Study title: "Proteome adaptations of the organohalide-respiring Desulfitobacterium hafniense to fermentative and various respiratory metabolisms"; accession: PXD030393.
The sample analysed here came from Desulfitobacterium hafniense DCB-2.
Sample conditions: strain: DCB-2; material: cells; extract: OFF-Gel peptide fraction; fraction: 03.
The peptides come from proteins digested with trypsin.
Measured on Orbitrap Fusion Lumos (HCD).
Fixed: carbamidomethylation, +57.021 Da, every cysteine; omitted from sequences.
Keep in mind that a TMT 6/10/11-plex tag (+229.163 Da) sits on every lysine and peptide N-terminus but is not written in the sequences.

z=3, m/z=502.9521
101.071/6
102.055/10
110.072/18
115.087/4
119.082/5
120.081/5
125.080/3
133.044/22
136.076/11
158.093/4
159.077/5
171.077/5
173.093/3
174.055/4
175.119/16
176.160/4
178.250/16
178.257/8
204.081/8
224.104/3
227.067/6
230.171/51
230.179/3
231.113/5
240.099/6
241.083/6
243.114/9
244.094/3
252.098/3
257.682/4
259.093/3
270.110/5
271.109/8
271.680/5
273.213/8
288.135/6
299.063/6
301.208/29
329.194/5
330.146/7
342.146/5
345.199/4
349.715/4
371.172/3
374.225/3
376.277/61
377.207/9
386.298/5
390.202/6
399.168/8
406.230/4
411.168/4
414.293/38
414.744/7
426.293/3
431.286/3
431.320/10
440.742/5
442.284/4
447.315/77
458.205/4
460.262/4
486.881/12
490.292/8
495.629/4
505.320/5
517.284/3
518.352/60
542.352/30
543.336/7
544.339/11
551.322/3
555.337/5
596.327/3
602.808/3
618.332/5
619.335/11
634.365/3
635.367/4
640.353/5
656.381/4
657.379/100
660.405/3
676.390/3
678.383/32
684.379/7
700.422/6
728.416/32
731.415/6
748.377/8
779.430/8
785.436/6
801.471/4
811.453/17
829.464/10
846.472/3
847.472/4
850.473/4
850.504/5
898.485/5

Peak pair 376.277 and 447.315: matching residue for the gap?
For a gap of 71.038, the match is alanine (A), with residue mass 71.037.

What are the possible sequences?
* ALQDATCAAK	near certain

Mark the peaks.
immonium Q at 101.071, immonium C(cam) at 133.044, internal AT at 173.093, tag ion at 230.171, internal QD at 244.094, a1+ at 273.213, b1+ at 301.208, y1+ at 376.277, a2+ at 386.298, b2+ at 414.293, y2+ at 447.315, y3+ at 518.352, b3+ at 542.352, b4-NH3+ at 640.353, b4+ at 657.379, y4+ at 678.383, a5+ at 700.422, b5+ at 728.416, y5+ at 779.430, a6+ at 801.471, b6-H2O+ at 811.453, b6+ at 829.464, y6+ at 850.473

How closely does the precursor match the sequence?
Taking 502.9499 as the calculated m/z, the error equals +4.4 ppm.

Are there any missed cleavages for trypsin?
No.